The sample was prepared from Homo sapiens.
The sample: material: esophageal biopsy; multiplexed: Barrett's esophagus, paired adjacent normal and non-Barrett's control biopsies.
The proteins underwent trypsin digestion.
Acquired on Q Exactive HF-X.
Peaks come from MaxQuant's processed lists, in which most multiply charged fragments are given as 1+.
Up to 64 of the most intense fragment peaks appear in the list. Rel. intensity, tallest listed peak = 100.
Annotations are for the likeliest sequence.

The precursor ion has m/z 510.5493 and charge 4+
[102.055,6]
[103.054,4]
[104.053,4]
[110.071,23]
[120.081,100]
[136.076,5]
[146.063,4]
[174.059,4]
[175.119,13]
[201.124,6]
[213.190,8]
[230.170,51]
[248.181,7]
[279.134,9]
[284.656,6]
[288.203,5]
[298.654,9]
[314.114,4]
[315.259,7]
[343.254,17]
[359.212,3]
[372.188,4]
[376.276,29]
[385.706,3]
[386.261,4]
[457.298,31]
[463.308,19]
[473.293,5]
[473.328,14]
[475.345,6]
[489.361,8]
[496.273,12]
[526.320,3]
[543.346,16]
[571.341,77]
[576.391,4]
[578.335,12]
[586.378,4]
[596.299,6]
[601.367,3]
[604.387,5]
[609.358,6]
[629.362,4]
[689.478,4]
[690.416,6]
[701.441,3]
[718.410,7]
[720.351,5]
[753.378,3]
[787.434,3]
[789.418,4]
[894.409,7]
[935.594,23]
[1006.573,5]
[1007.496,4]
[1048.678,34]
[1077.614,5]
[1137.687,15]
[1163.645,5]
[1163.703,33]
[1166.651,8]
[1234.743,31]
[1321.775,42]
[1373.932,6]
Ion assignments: 376.28 y1 +K(+229.16) | 463.31 y2 +S | 578.34 y3 +D | 935.59 y4 +K(+229.16) | 1048.68 y5 +I | 1163.70 y6 +D | 1234.74 y7 +A | 1321.78 y8 +S | 343.25 b1 +(+229.16)-I | 457.30 b2 +N | 571.34 b3 +N | 718.41 b4 +F | 609.36 y7-17(2+) | 787.43 b5-18 | 315.26 a1 | 543.35 a3 | 690.42 a4 | 473.29 internal-K(+229.16)D | 586.38 internal-DIK(+229.16) | 120.08 imm F | 230.17 intact tag
Potential peptides: {"(+229.16)-INNFSADIK(+229.16)DSK(+229.16)": "99%"}
Elemental formula: C82[13C]12H154N19[15N]3O27
Theoretical neutral mass: 2038.1667 Da
Intensity explained: 67%
Bonds covered: 11 of 11
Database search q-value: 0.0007
Protein: Plastin-3 (PLS3, P13797)
Taxon: Homo sapiens
Measured neutral mass: 2038.168 Da